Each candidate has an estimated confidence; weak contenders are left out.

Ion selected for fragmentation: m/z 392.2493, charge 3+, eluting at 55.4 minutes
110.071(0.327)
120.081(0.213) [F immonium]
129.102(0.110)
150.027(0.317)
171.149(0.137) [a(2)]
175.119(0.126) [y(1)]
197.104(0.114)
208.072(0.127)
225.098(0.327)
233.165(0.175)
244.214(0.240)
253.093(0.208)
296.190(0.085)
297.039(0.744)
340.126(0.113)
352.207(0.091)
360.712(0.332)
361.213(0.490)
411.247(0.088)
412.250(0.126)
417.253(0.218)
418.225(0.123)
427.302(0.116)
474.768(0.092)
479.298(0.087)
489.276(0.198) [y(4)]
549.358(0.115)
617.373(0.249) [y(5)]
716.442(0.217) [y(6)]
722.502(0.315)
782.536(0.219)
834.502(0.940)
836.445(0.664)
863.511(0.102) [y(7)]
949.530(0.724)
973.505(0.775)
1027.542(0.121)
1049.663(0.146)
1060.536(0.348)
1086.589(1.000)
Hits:
* VVIFVKSVQR - 90%
Molecular formula: C55H95N15O13; Backbone bonds with an ion: 5 of 9; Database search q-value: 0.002; From protein: Spliceosome RNA helicase DDX39B (DDX39B, Q13838); Protein positions: 290-299; Taxon: Homo sapiens; Measured neutral mass: 1173.726 Da; Order not shown by the fragments: V1-I3, S7-Q9

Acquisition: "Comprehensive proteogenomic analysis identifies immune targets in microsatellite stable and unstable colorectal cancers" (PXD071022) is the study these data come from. Organism: Homo sapiens. The sample: material: primary tumor tissue (colon); clinical group: colorectal adenocarcinoma; extract: HLA class I peptides (W6/32 immunoprecipitation). These peptides were analyzed without prior protease digestion. Note that the instrument was Orbitrap Ascend.